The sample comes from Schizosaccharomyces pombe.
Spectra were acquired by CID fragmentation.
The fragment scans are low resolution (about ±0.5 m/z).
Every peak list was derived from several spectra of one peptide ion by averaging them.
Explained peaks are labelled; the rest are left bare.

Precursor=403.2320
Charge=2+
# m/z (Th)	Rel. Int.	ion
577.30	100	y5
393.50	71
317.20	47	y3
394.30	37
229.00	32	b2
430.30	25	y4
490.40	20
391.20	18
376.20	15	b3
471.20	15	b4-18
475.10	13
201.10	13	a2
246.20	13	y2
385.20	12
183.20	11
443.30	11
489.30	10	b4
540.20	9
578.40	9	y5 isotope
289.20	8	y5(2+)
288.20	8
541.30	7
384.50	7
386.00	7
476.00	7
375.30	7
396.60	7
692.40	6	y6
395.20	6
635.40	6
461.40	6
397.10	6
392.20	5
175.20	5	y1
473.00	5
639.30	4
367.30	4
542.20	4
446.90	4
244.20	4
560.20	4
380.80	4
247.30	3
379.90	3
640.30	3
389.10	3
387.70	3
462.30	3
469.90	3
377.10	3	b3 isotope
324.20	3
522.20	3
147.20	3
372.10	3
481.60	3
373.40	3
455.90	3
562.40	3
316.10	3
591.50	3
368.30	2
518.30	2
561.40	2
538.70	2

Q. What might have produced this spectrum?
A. LDFIAAR
Reliability: 99%
Alternative assignments: nothing close

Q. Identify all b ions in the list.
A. b2, b3 and b4.